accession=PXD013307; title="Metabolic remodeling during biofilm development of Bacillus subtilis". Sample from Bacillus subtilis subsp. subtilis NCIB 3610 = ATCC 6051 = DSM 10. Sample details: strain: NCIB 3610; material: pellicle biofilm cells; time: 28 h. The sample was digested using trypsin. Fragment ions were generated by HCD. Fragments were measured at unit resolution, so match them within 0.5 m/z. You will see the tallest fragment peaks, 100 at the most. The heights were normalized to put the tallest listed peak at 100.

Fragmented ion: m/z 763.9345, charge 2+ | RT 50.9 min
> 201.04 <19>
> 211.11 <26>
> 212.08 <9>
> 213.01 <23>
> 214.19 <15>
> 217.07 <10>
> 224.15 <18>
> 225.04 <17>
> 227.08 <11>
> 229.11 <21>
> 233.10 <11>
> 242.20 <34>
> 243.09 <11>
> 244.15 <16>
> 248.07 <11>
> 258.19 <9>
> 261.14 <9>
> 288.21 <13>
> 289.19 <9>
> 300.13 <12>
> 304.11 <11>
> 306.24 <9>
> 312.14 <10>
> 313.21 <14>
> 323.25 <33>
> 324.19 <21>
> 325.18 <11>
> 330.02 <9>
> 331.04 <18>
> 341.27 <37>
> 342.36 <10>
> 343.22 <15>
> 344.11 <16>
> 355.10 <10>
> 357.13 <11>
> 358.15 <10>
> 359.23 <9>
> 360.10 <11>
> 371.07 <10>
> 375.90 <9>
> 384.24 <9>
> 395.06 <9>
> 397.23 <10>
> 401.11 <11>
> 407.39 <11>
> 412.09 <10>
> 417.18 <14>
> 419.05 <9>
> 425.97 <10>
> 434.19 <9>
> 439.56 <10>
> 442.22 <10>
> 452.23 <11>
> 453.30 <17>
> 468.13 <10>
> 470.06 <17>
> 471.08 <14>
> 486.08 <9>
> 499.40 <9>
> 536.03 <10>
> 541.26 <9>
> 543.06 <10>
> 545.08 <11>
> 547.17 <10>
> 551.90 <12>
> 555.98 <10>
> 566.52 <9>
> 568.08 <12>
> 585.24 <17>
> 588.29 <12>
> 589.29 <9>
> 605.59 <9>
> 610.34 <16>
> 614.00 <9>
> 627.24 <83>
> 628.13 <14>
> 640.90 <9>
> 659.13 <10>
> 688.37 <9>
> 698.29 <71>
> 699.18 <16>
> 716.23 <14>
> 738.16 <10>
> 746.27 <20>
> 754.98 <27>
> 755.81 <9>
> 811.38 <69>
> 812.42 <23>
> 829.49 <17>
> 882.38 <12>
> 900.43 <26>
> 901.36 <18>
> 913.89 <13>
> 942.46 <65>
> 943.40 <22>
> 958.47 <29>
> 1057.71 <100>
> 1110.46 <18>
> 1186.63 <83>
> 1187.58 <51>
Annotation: 304.11 -> y2+ +ER | 417.18 -> y3+ +I | 627.24 -> y5+ +PL | 698.29 -> y6+ +A | 811.38 -> y7+ +L | 942.46 -> y8+ +M | 1057.71 -> y9+ +D | 1186.63 -> y10+ +E | 242.20 -> b2+ +KL | 341.27 -> b3+ +V | 470.06 -> b4+ +E | 585.24 -> b5+ +D | 716.23 -> b6+ +M | 829.49 -> b7+ +L | 900.43 -> b8+ +A | 1110.46 -> b10+ +PL | 224.15 -> b2-H2O+ | 323.25 -> b3-H2O+ | 452.23 -> b4-H2O+ | 453.30 -> b4-NH3+ | 882.38 -> b8-H2O+ | 313.21 -> a3+ | 442.22 -> a4+ | 754.98 -> prec-H2O++ | 628.13 -> y5+ iso1 | 699.18 -> y6+ iso1 | 812.42 -> y7+ iso1 | 901.36 -> b8+ iso1 | 943.40 -> y8+ iso1 | 1187.58 -> y10+ iso1
Rank 1: KLVEDMLAPLIER
Confidence in the match: 99%
PTMs: none
Chemical formula: C68H119N17O20S
Monoisotopic mass: 1525.8538 Da
Backbone bonds with an ion: 9 of 12
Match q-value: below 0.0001
Source protein: Phage-like element PBSX protein XkdF (xkdF, P54326)
Taxon: Bacillus subtilis
Observed mass: 1525.854 Da
Residues whose order the peaks leave open: K1-L2, P9-L10, E12-R13